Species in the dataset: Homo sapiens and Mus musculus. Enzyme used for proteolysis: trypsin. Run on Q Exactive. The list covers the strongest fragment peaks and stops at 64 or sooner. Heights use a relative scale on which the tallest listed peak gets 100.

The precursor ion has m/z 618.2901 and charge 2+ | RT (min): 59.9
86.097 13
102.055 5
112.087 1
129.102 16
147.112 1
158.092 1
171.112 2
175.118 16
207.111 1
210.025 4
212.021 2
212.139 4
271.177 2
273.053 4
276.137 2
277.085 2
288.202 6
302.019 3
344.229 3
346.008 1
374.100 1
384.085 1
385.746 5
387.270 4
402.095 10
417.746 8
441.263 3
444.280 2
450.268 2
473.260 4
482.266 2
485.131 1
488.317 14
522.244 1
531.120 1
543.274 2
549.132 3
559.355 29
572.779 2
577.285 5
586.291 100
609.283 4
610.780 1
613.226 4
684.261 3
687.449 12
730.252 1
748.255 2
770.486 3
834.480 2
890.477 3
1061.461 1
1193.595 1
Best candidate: C(pyrocam)EEM(ox)KATVIR (more likely than not)
Precursor neutral mass: 1234.566 Da
Ions assigned:
- 86.097: immonium L/I
- 102.055: immonium E
- 112.087: immonium R-NH3
- 158.092: y1-NH3
- 175.118: y1
- 271.177: y2-NH3
- 273.053: b2
- 276.137: internal M(ox)K
- 277.085: internal EM(ox)
- 288.202: y2
- 344.229: y6^2+
- 374.100: a3
- 384.085: b3-H2O
- 385.746: y7-CH4SO^2+
- 387.270: y3
- 402.095: b3
- 417.746: y7^2+
- 450.268: y8-CH4SO^2+
- 473.260: y8-H2O^2+
- 482.266: y8^2+
- 485.131: b4-CH4SO
- 488.317: y4
- 531.120: b4-H2O
- 549.132: b4
- 559.355: y5
- 586.291: prec-CH4SO^2+
- 609.283: prec-H2O^2+
- 613.226: b5-CH4SO
- 684.261: b6-CH4SO
- 687.449: y6
- 730.252: b6-H2O
- 748.255: b6
- 770.486: y7-CH4SO
- 834.480: y7
- 1061.461: b9